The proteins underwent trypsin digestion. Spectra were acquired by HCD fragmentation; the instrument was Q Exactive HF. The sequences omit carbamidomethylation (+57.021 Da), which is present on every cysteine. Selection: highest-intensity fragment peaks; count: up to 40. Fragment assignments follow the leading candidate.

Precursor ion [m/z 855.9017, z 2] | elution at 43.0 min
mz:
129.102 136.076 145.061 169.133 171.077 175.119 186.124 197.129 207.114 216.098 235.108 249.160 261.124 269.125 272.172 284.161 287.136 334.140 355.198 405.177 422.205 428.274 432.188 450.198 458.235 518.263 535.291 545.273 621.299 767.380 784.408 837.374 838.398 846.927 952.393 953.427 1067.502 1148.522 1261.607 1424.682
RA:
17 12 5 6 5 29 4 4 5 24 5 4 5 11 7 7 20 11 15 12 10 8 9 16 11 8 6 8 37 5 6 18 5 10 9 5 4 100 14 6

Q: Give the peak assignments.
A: 175.119 y1 | 458.235 y4 | 621.299 y5 | 837.374 y7 | 952.393 y8 | 1148.522 y10 | 1261.607 y11 | 1424.682 y12 | 145.061 b2 | 216.098 b3 | 287.136 b4 | 450.198 b5 | 269.125 b4-H2O | 432.188 b5-H2O | 545.273 b6-H2O | 422.205 a5 | 169.133 int. PV-CO | 197.129 int. PV | 207.114 int. AY-CO | 235.108 int. AY | 261.124 int. YP | 136.076 Imm-Y

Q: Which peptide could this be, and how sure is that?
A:
#1 SGAAYLPVDTDYPADR	secure, 99%

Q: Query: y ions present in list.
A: y1, y4, y5, y7, y8, y10, y11 and y12.

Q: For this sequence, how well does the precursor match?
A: Using the theoretical m/z of 855.9021, one obtains an error of -0.5 ppm.

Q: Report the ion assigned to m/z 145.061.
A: The peak at m/z 145.061 is the ion b2, which here means the first 2 residues (SG), charge 1+.

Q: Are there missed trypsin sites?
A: Missed cleavages: none.